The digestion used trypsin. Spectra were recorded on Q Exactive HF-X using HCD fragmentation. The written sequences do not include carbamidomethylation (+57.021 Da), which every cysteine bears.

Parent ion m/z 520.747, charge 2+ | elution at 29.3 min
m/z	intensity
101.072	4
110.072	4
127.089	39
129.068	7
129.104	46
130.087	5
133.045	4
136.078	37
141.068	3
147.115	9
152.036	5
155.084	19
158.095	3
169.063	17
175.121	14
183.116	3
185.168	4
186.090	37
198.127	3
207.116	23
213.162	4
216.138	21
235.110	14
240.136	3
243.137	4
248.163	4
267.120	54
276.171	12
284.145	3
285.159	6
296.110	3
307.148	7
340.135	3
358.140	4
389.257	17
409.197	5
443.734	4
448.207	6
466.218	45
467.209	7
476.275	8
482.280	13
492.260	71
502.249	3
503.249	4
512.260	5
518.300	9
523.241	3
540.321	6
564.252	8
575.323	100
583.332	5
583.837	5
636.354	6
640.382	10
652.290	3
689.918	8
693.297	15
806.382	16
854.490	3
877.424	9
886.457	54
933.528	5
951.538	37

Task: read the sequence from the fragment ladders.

The precursor, m/z 520.747 with charge state 2+, has neutral mass 1039.479 Da.

y ions in order from the C-terminus, measured from water plus a proton (19.018):
y1 147.115: +128.097 = K
y2 307.148: +160.033 = C(+57.02)
y4 564.252: +257.104 = a gap, perhaps A + W, or E + Q
y5 693.297: +129.045 = E
y6 806.382: +113.085 = L/I
y7 877.424: +71.042 = A
MH+ exceeds the last y ion by 163.06, corresponding to Y

So far the sequence reads YALE(257.104 Da)CK, with masses in place of the unread parts. Leu and Ile weigh the same, so both are written L.

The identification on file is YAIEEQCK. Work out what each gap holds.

EQ accounts for the 257.104 gap (calc. 257.101).
Calculated mass 1039.464 Da; observed 1039.479 Da.

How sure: high, 99%
Fragment matches:
101.072,imm(Q)
129.104,y1-H2O
130.087,y1-NH3
133.045,imm(C(cam))
136.078,imm(Y)
147.115,y1
207.116,a2
235.110,b2
307.148,y2
564.252,y4
693.297,y5
806.382,y6
877.424,y7